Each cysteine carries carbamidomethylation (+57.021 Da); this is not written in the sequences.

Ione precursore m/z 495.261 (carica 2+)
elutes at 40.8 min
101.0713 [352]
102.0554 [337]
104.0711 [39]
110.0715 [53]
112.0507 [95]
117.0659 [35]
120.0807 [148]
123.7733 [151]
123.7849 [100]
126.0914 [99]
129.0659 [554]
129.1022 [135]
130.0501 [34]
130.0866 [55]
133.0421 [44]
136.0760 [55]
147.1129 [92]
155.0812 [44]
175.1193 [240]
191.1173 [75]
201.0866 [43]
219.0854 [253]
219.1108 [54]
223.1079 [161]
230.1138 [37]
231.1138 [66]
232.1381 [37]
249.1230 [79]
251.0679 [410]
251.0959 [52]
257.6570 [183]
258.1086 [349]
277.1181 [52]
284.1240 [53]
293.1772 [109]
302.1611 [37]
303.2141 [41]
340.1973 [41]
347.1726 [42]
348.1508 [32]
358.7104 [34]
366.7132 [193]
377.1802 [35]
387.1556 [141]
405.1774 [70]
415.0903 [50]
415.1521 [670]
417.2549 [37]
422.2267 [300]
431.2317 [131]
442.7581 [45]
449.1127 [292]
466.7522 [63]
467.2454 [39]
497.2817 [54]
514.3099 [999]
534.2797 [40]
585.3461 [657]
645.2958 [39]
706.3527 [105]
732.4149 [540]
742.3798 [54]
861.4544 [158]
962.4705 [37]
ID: GAEFAPNKR
Assignment confidence: near certain
PTMs: none | Molecular formula: C43H68N14O13 | Monoisotopic mass: 988.5090 Da | Matched intensity: 61% | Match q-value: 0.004 | From protein: Non-POU domain-containing octamer-binding protein (NONO, Q15233) | Neutral mass: 988.507 Da | Stretches of unproven order: none
Fragment assignments:
101.0713 a(2)
102.0554 Imm-E
120.0807 Imm-F
129.0659 b(2)
175.1193 y(1)
191.1173 internal FA-CO
201.0866 internal AE
219.1108 internal FA
230.1138 a(3)
249.1230 internal EF-CO
257.6570 y(4)++
258.1086 b(3)
277.1181 internal EF
293.1772 y(5)++
303.2141 y(2)
340.1973 internal PNK
366.7132 y(6)++
377.1802 a(4)
405.1774 b(4)
417.2549 y(3)
422.2267 y(7)-H2O++
431.2317 y(7)++
466.7522 y(8)++
497.2817 y(4)-NH3
514.3099 y(4)
585.3461 y(5)
732.4149 y(6)
861.4544 y(7)

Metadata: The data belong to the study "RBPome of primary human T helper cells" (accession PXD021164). The sample is from Homo sapiens. The study maps RNA-binding proteins (the RBPome) of primary T helper cells by UV crosslinking followed by oligo-dT RNA interactome capture and orthogonal organic phase separation. This human RNA interactome capture subset compares UV-crosslinked with non-crosslinked CD4+ T cell blasts cultured under TH0 conditions from separate donors, plus one induced regulatory T cell sample. Sample details: material: induced regulatory CD4+ T cells; treatment: UV crosslinking; extract: oligo-dT RNA interactome capture eluate, RNase treated. The peptides come from proteins digested with trypsin. The fragmentation method was HCD, and the measurements were made on Q Exactive HF.